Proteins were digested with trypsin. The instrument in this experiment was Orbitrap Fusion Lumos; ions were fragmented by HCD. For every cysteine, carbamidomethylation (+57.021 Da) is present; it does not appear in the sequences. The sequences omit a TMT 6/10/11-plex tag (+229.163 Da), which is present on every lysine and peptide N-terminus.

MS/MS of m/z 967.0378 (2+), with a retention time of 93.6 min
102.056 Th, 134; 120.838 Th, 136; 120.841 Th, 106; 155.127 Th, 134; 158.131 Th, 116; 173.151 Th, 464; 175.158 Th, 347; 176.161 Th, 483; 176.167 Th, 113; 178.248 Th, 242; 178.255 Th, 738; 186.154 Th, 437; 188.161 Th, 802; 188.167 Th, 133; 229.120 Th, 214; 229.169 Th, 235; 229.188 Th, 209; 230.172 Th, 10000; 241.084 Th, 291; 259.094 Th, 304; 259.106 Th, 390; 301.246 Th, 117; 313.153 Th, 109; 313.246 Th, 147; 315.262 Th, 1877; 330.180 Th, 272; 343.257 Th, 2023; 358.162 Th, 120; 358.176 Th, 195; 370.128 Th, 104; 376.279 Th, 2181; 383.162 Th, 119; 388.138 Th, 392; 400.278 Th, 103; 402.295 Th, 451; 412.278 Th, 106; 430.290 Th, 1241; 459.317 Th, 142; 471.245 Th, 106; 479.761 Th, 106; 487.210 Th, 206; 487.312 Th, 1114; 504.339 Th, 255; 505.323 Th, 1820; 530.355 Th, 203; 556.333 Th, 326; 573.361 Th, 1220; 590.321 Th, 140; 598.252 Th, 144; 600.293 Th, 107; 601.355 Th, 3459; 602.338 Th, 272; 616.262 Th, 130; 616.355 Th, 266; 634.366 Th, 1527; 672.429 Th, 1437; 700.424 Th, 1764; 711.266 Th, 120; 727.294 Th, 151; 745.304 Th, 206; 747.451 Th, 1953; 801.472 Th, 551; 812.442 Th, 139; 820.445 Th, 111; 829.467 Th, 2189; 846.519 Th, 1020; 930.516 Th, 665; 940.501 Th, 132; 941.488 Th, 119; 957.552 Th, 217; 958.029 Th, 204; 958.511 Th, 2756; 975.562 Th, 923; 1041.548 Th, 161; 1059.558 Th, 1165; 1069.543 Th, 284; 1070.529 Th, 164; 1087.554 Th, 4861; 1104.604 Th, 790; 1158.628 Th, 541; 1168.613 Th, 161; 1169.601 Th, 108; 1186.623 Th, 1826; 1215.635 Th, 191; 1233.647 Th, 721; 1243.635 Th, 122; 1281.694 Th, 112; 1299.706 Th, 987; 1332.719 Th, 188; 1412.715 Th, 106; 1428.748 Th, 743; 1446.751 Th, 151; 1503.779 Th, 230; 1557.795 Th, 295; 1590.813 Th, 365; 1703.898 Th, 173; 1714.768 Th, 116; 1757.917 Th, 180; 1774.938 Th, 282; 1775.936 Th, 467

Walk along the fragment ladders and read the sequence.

The precursor at m/z 967.0378, charge 2+, has a neutral mass of 1932.061 Da.

Stepping through the y ions from the C-terminus, beginning from water plus a proton (19.018):
y1 376.279: +357.261 = K(+229.16)
y2 505.323: +129.044 = E
y3 634.366: +129.043 = E
y4 747.451: +113.085 = L/I
y5 846.519: +99.068 = V
y6 975.562: +129.043 = E
y7 1104.604: +129.042 = E
y8 1233.647: +129.043 = E
y9 1332.719: +99.072 = V
y10 1446.751: +114.032 = N
y11 1503.779: +57.028 = G
y12 1590.813: +87.034 = S
Gap between the last y ion and the whole peptide (MH+): 342.26 = L/I with the terminal +229.16

The b series is read from the N-terminus and starts from a proton (1.007):
b1 343.257: +342.250 = L/I with the terminal +229.16
b2 430.290: +87.033 = S
b3 487.312: +57.022 = G
b4 601.355: +114.043 = N
b5 700.424: +99.069 = V
b6 829.467: +129.043 = E
b7 958.511: +129.044 = E
b8 1087.554: +129.043 = E
b9 1186.623: +99.069 = V
b10 1299.706: +113.083 = L/I
b11 1428.748: +129.042 = E
b12 1557.795: +129.047 = E
Final b -> MH+ less water: 357.26 = K(+229.16)

Sequence matched: LSGNVEEEVLEEK (theoretical mass 1932.046 Da). Telling L from I takes more than these masses.

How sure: firm
Assigned peaks: imm. E (102.056); VE internal (229.120); whole tag (230.172); EE-H2O internal (241.084); EE internal (259.094); SGN internal (259.106); a1+ (315.262); b1+ (343.257); VEE internal (358.162); SGNV internal (358.176); EEE-H2O internal (370.128); y1+ (376.279); EEE internal (388.138); a2+ (402.295); b2-H2O+ (412.278); b2+ (430.290); a3+ (459.317); EEVL internal (471.245); VEEE internal (487.210); b3+ (487.312); y2+ (505.323); a4+ (573.361); b4+ (601.355); y3-H2O+ (616.355); y3+ (634.366); a5+ (672.429); b5+ (700.424); y4+ (747.451); a6+ (801.472); b6-NH3+ (812.442); b6+ (829.467); y5+ (846.519); a7+ (930.516); b7-H2O+ (940.501); b7-NH3+ (941.488); y6-H2O+ (957.552); p-H2O++ (958.029); b7+ (958.511); y6+ (975.562); a8+ (1059.558); b8-H2O+ (1069.543); b8-NH3+ (1070.529); b8+ (1087.554); y7+ (1104.604); a9+ (1158.628); b9-H2O+ (1168.613); b9-NH3+ (1169.601); b9+ (1186.623); y8-H2O+ (1215.635); y8+ (1233.647); b10-H2O+ (1281.694); b10+ (1299.706); y9+ (1332.719); b11+ (1428.748); y10+ (1446.751); y11+ (1503.779); b12+ (1557.795); y12+ (1590.813)